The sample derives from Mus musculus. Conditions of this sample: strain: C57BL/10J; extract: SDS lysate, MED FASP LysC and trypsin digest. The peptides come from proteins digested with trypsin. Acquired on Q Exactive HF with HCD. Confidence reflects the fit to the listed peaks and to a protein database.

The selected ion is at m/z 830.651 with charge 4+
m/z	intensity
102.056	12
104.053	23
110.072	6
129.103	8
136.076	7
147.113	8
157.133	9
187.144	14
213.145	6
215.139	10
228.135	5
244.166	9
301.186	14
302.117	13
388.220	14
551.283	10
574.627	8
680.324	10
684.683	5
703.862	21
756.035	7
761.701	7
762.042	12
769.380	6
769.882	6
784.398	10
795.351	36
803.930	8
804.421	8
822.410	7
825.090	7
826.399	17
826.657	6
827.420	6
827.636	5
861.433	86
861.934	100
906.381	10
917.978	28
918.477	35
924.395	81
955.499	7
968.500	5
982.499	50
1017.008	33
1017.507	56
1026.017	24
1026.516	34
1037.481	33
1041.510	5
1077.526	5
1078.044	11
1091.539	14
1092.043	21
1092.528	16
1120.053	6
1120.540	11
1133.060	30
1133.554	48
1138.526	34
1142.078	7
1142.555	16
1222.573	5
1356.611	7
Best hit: AIAGDEHRRSVVDSLDIESMTIEDEYSGPK (99%)
Calculated monoisotopic mass: 3318.5674 Da | Explained intensity: 84% | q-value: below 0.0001
Interpreted peaks:
102.056,imm(E)
104.053,imm(M)
110.072,imm(H)
129.103,y1-18
136.076,imm(Y)
147.113,y1
157.133,a2
187.144,internal TI-28
215.139,internal TI
244.166,y2
301.186,y3
388.220,y4
551.283,y5
574.627,b16(3+)
680.324,y6
703.862,b13(2+)
761.701,b21(3+)
762.042,b21(3+) M+1
795.351,y7
803.930,b15(2+)
826.399,prec-17(4+)
826.657,prec-17(4+) M+1
861.433,b16(2+)
861.934,b16(2+) M+1
906.381,y8-18
917.978,b17(2+)
918.477,b17(2+) M+1
924.395,y8
982.499,b18(2+)
1017.008,b19-18(2+)
1017.507,b19-17(2+)
1026.017,b19(2+)
1026.516,b19(2+) M+1
1037.481,y9
1091.539,b20(2+)
1092.043,b20(2+) M+1
1133.060,b21-18(2+)
1133.554,b21-17(2+)
1138.526,y10
1356.611,y12